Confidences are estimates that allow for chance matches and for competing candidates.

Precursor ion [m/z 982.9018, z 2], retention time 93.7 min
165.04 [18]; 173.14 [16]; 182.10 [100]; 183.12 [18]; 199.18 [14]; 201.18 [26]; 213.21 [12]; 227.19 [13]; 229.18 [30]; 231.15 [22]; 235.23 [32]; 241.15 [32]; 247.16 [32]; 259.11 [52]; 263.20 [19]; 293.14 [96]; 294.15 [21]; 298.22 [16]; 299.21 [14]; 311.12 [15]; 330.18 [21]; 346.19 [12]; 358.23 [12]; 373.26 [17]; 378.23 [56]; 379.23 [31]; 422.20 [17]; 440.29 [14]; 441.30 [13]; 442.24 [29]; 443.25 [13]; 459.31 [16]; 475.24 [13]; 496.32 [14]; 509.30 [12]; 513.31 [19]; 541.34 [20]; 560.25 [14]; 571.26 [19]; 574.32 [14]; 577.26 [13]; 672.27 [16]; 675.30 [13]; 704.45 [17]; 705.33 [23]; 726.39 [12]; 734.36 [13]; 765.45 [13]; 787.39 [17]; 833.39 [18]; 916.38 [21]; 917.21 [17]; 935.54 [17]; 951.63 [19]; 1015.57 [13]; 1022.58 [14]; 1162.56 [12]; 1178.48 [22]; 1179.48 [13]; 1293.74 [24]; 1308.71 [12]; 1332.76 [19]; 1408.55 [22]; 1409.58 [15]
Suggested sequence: VYDYYETDEFTVEEY [99%]
Molecular formula: C91H117N15O34
Monoisotopic mass: 1963.7887 Da
Mass error: +0.2 ppm
Explained intensity: 39%
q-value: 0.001
Observed mass: 1963.789 Da
Interpreted peaks: 182.10 (y1), 235.23 (a2), 263.20 (b2), 293.14 (y2-H2O), 311.12 (y2), 378.23 (b3), 422.20 (y3-H2O), 440.29 (y3), 513.31 (a4), 541.34 (b4), 704.45 (b5), 787.39 (y6), 833.39 (b6), 916.38 (y7 or b7-H2O), 1178.48 (b9), 1179.48 (b9 isotope), 1408.55 (b11-H2O), 1409.58 (b11-H2O isotope)

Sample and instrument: Sample details: material: plasma extracellular vesicles. The proteins were cleaved with trypsin. Mass spectrometer: Orbitrap Fusion Lumos. Fragmentation method: HCD. Low-resolution MS/MS; allow 0.5 m/z on fragment masses.